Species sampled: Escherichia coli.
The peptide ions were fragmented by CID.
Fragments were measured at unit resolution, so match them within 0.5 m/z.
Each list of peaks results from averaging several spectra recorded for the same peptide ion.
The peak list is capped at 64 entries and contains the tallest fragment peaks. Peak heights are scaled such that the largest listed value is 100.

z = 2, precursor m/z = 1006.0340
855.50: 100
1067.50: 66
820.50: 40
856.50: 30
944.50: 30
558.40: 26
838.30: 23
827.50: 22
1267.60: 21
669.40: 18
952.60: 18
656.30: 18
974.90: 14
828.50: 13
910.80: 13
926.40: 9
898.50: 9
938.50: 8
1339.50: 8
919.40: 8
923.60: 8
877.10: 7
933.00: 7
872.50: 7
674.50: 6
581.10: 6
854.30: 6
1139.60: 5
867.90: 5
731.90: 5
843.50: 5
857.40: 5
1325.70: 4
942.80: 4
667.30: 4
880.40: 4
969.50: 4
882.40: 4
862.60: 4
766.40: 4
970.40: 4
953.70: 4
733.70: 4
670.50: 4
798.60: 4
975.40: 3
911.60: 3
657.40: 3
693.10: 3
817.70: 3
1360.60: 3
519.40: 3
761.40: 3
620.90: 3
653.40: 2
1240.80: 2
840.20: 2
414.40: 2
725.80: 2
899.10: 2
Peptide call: ARLEQAWPDSLADGQLIK, probability 99%
PTMs: none
Monoisotopic mass: 2010.0534 Da
Backbone bonds with an ion: 6 of 17
Source protein: Glucans biosynthesis glucosyltransferase H (mdoH, P62517)
Position in protein: 53-70
Protein's organism: Escherichia coli
Peak labels: 558.40 (y5+), 944.50 (y9+), 669.40 (b6+), 855.50 (b7+), 952.60 (b8+), 1067.50 (b9+), 1267.60 (b11+), 656.30 (y6-NH3+), 1139.60 (y11-NH3+), 1325.70 (y12-NH3+), 838.30 (b7-NH3+), 827.50 (a7+), 657.40 (y6-NH3+ iso1), 670.50 (b6+ iso1), 856.50 (b7+ iso1), 953.70 (b8+ iso1)